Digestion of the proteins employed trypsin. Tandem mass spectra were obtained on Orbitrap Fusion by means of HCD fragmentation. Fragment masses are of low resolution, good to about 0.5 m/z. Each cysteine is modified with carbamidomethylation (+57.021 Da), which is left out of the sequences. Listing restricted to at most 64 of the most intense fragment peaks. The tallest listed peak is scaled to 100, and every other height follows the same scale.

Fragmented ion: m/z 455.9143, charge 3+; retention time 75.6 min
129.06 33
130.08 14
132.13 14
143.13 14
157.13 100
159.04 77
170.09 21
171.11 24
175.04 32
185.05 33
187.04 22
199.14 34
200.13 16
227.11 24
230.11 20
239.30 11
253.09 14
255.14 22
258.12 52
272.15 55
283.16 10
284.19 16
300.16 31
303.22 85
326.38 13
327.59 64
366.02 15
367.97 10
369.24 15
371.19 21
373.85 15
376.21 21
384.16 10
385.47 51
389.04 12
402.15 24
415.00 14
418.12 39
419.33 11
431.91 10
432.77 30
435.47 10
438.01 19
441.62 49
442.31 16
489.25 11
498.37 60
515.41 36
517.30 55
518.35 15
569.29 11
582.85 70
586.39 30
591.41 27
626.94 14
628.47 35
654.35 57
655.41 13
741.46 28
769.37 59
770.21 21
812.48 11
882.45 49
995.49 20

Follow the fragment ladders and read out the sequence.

The neutral mass of the precursor (m/z 455.9143, 3+) is 1364.721 Da.

y ladder as read from the C-terminus, with water plus a proton (19.018) as the base:
y1 175.04: +156.02 = R
y 303.22: +128.18 = a gap (could be K/Q, or A + G, in either order)
y 418.12: +114.90 = D
y 517.30: +99.18 = V
y 654.35: +137.05 = H
y 769.37: +115.02 = D
y 882.45: +113.08 = L/I
y 995.49: +113.04 = L/I
Whole peptide (MH+) minus the last y ion: 370.24 = a gap that this step does not resolve

b series read N-terminus first; origin at a proton (1.007):
b2 185.05: +184.04 = a gap (could be A + L/I, or P + S, in either order)
b3 371.19: +186.14 = W

Partial sequence: <gap 184.04>WLLDHVD<gap 128.18>R. Each L may be isoleucine.

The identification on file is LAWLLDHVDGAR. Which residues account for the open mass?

184.04 = LA (calculated 184.121)
128.18 = GA (calculated 128.059)
Calculated mass 1364.720 Da; observed 1364.721 Da.

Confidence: near certain
Peaks accounted for: 175.04 y1 | 303.22 y3 | 418.12 y4 | 517.30 y5 | 654.35 y6 | 327.59 y6 2+ | 769.37 y7 | 385.47 y7 2+ | 882.45 y8 | 441.62 y8 2+ | 995.49 y9 | 498.37 y9 2+ | 591.41 y10 2+ | 626.94 y11 2+ | 185.05 b2 | 371.19 b3 | 376.21 y7-H2O 2+ | 432.77 y8-H2O 2+ | 157.13 a2 or y1-H2O | 159.04 imm(W) | 518.35 y5 M+1 | 655.41 y6 M+1 | 770.21 y7 M+1